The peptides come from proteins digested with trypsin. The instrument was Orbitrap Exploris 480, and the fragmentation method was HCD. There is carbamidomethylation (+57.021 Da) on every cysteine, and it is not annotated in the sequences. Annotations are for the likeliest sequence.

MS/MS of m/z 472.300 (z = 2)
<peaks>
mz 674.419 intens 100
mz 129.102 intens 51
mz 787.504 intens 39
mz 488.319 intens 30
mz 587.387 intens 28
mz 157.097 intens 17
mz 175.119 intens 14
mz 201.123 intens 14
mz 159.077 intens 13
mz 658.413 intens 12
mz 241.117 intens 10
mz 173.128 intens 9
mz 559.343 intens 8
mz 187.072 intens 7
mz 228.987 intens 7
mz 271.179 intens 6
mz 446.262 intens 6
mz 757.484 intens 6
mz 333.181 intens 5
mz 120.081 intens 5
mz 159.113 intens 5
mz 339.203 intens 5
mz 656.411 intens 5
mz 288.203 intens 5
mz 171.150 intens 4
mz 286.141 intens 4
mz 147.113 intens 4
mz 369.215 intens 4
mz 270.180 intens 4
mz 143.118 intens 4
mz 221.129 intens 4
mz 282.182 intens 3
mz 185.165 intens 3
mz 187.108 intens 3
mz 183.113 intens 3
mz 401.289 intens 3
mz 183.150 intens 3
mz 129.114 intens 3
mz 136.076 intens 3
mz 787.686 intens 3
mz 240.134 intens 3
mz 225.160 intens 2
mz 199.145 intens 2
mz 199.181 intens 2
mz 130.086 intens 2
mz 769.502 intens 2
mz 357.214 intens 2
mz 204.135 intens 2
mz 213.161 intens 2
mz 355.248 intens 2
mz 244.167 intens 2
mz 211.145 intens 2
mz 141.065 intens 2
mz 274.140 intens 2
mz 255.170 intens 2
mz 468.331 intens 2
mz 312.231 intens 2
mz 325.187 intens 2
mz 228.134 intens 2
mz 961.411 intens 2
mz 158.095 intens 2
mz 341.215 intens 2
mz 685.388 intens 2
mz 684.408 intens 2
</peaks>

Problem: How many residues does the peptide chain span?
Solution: A total of 9 residues.

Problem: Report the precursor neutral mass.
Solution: (m/z − 1.00728) × 2 = 942.585 Da.

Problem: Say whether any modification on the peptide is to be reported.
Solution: None.

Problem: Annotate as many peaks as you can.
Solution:
| m/z | ion |
|---|---|
| 175.12 | y(1) |
| 288.20 | y(2) |
| 401.29 | y(3) |
| 488.32 | y(4) |
| 587.39 | y(5) |
| 674.42 | y(6) |
| 787.50 | y(7) |
| 157.10 | b(2) |
| 270.18 | b(3) |
| 357.21 | b(4) |
| 158.10 | y(1)-17 |
| 271.18 | y(2)-17 |
| 656.41 | y(6)-18 |
| 339.20 | b(4)-18 |
| 129.10 | a(2) |
| 159.11 | internal SV-28 |
| 173.13 | internal IS-28 |
| 183.11 | internal IS-18 |
| 185.17 | internal VI-28 |
| 187.11 | internal SV |
| 201.12 | internal IS |
| 213.16 | internal VI |
| 274.14 | internal SVS |
| 129.11 | Imm-R |

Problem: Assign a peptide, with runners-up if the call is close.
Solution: GVISVSLIR
Probability correct: 99%

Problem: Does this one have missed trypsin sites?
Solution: No.